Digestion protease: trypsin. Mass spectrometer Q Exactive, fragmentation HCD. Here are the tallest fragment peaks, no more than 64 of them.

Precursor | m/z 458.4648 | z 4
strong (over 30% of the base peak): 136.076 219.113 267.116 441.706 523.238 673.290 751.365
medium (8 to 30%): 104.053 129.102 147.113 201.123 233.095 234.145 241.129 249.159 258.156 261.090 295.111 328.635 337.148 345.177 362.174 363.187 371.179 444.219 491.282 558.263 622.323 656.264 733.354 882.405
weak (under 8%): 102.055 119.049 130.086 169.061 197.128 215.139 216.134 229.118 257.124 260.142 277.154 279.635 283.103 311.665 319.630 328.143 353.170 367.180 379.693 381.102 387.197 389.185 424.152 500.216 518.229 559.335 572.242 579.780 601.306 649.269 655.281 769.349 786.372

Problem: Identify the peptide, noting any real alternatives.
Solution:
* TREGNDLYMEMKESK (99%)

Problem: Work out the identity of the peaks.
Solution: y1 (147.113); y2 (234.145); y3 (363.187); y4 (491.282); y5 (622.323); y5^2 (311.665); y6 (751.365); y7 (882.405); y7^2 (441.706); y8^2 (523.238); y9^2 (579.780); b2 (258.156); b3 (387.197); b4 (444.219); b5 (558.263); b5^2 (279.635); b6 (673.290); b6^2 (337.148); b7 (786.372); y1-H2O (129.102); y1-NH3 (130.086); y2-H2O (216.134); y3-H2O (345.177); y6-H2O (733.354); y6-H2O^2 (367.180); b2-NH3 (241.129); b6-H2O (655.281); b6-NH3 (656.264); b6-H2O^2 (328.143); b6-NH3^2 (328.635); b7-NH3 (769.349); int(DL-CO) (201.123); int(DL) (229.118); int(ME-CO) (233.095); int(LY-CO) (249.159); int(MK) (260.142); int(ME) (261.090); int(YM-CO) (267.116); int(LY) (277.154); int(YM) (295.111); int(EMK) (389.185); int(YME) (424.152); int(EMKE) (518.229); immonium E (102.055); immonium M (104.053); immonium Y (136.076)

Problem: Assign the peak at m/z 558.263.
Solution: You are looking at b5 at m/z 558.263, which corresponds to the first 5 residues (TREGN), charge 1+.

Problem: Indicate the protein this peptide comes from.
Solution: ATP synthase subunit beta, chloroplastic (atpB, P06284), residues 204 to 218.

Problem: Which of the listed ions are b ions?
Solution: b2, b3, b4, b5, b6 and b7.